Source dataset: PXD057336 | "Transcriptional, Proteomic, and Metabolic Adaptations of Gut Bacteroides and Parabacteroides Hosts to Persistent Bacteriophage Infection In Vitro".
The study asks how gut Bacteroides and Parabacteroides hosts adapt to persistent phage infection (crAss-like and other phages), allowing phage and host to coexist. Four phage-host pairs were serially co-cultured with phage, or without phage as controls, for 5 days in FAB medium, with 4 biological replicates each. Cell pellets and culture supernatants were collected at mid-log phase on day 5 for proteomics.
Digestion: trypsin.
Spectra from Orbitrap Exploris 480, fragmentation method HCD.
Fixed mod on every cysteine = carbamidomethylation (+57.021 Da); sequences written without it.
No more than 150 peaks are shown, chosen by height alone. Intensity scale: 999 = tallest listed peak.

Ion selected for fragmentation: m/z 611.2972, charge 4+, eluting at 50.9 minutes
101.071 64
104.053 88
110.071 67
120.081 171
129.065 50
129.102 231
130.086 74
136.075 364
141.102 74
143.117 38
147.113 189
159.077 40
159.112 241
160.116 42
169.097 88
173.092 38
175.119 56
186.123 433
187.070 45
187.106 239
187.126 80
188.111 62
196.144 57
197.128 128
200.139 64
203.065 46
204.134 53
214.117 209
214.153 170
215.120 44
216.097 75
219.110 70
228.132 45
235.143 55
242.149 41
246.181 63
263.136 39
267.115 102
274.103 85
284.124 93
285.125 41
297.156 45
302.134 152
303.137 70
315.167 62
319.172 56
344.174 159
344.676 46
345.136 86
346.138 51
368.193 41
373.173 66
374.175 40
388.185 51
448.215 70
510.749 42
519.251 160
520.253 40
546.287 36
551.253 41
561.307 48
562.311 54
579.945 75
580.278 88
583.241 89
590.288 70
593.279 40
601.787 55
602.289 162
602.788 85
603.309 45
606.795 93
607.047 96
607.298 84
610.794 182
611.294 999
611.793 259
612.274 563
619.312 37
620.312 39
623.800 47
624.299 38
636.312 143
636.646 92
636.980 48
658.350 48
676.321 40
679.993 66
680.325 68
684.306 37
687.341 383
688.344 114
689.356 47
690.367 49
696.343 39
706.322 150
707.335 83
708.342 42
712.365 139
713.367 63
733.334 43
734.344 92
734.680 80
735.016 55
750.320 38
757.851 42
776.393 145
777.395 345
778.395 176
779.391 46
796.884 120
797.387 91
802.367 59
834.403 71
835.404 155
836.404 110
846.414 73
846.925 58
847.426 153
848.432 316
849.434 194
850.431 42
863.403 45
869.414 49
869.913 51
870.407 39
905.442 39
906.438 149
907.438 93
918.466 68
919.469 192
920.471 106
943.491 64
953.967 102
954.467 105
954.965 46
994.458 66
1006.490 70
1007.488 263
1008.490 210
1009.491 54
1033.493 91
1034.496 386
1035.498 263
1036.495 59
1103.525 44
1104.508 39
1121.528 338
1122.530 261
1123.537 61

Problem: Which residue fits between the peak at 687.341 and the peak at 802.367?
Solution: Delta = 115.026; match: aspartate (D) (residue mass 115.027).

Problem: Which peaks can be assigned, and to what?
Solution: 175.119 y1, 319.172 y3, 448.215 y4, 519.251 y5, 590.288 y6, 687.341 y7, 344.174 y7 2+, 802.367 y8, 696.343 y13 2+, 796.884 y15 2+, 846.414 y16 2+, 953.967 y18 2+, 636.312 y18 3+, 679.993 y19 3+, 734.344 y20 3+, 242.149 b2, 216.097 y4-NH3 2+, 388.185 b3-NH3, 733.334 b6-H2O, 869.414 b15-H2O 2+, 101.071 a1, 214.153 a2, 606.795 parent-H2O 4+, 607.047 parent-NH3 4+, 611.294 parent 4+, 274.103 int(ESG), 284.124 int(DPA), 297.156 int(SQV-H2O), 315.167 int(SQV), 104.053 imm M, 120.081 imm F, 136.075 imm Y, 285.125 int(DPA) iso1, 344.676 y7 2+ iso1, 520.253 y5 iso1, 607.298 parent-NH3 4+ iso1, 636.646 y18 3+ iso1, 636.980 y18 3+ iso2, 680.325 y19 3+ iso1, 688.344 y7 iso1, 734.680 y20 3+ iso1, 735.016 y20 3+ iso2, 797.387 y15 2+ iso1, 869.913 b15-H2O 2+ iso1, 870.407 b15-H2O 2+ iso2, 954.467 y18 2+ iso1, 954.965 y18 2+ iso2

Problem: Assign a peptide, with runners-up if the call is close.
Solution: QIYMSQVSNKGEKFDPAAESGR
Match confidence: 99%
Probable co-eluting peptide: VSDAASQWEVK/2 at m/z 610.30, with 147.113 y1, 187.106 b2, 246.181 y2, 302.134 b3, 373.173 b4, 689.356 y5, 776.393 y6, 847.426 y7, 918.466 y8, 1033.493 y9